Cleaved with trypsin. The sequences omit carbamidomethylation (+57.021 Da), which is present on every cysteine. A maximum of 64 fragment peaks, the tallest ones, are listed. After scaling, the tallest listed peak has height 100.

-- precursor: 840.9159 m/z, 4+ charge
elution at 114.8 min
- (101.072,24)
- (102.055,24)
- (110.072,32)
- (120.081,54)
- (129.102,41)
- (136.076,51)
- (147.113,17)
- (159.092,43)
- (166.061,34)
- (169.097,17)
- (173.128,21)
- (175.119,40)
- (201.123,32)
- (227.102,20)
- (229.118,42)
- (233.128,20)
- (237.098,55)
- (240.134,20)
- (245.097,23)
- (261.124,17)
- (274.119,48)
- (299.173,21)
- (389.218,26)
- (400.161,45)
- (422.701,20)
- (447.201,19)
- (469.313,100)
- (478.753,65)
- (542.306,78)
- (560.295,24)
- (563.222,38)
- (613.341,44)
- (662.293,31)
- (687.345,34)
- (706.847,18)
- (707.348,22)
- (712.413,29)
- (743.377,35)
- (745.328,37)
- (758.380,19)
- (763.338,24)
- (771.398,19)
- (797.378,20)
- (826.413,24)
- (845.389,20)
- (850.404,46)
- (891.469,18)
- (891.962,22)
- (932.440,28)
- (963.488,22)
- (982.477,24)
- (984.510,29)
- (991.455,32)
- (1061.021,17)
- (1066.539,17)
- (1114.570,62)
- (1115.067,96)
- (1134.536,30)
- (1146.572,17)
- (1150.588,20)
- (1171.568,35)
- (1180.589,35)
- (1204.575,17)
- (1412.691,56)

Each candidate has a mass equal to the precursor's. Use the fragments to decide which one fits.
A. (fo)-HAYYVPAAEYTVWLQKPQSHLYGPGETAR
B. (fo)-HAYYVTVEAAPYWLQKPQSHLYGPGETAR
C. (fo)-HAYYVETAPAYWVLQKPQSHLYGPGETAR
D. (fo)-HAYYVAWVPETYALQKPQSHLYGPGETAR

B, namely (fo)-HAYYVTVEAAPYWLQKPQSHLYGPGETAR.

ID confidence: 90%
Fragment assignments:
  101.072 imm Q
  102.055 imm E
  110.072 imm H
  136.076 imm Y
  159.092 imm W
  166.061 b1+
  175.119 y1+
  237.098 b2+
  240.134 internal AAP
  400.161 b3+
  422.701 b7-H2O++
  447.201 internal PYW
  563.222 b4+
  662.293 b5+
  687.345 y7+
  706.847 y13++
  707.348 y13++ iso1
  743.377 y19+++
  745.328 b6-H2O+
  763.338 b6+
  826.413 y15-NH3++
  850.404 y8+
  891.469 y16++
  963.488 y9+
  984.510 y17++
  991.455 b8+
  1114.570 y19++
  1115.067 y19++ iso1
  1412.691 y13+